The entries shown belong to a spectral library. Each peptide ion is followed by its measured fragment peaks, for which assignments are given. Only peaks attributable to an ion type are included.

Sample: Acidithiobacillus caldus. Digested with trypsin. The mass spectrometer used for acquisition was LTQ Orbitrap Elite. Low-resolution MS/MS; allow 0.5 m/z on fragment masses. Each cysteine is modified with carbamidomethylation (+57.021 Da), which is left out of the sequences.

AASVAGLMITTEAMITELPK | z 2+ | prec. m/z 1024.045
357.22 = 16 = y3 | 486.29 = 20 = y4 | 587.37 = 48 = y5 | 588.37 = 17 = y5 isotope | 683.36 = 30 = b8-H2O or y6-NH3 | 700.40 = 37 = y6 | 796.47 = 24 = b9-H2O | 814.37 = 17 = b9 or y7-NH3 |
831.48 = 37 = y7 | 832.45 = 12 = y7 isotope | 902.46 = 47 = y8 | 903.47 = 28 = y8 isotope | 1127.55 = 26 = b12-H2O | 1132.62 = 77 = y10 | 1133.54 = 28 = y10 isotope | 1198.63 = 16 = b13-H2O |
1216.61 = 16 = b13 | 1233.64 = 100 = y11 | 1234.68 = 73 = y11 isotope | 1329.65 = 12 = b14-H2O or y12-NH3 | 1346.63 = 47 = y12 | 1442.73 = 12 = b15-H2O | 1460.69 = 34 = b15 | 1461.70 = 26 = b15 isotope |
1477.70 = 27 = y13 | 1561.77 = 30 = b16 | 1562.73 = 25 = b16 isotope | 1672.91 = 16 = b17-H2O | 1690.69 = 15 = b17
Est. probability: 98%

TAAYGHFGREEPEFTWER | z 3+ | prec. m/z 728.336
482.80 = 20 = y7 2+ or b13 3+ | 574.30 = 12 = y4-NH3 or y13 3+ | 610.35 = 66 = b11 2+ | 647.68 = 26 = y15 3+ | 671.37 = 77 = y16 3+ | 694.71 = 32 = y17 3+ | 718.42 = 35 = y11 2+ | 738.43 = 18 = y5 |
791.93 = 38 = y12 2+ | 860.44 = 49 = y13 2+ | 888.96 = 100 = y14 2+ | 964.52 = 75 = y7 | 965.53 = 38 = y7 isotope | 970.54 = 72 = y15 2+ | 1006.03 = 83 = y16 2+ | 1219.60 = 11 = b11
Est. probability: 99%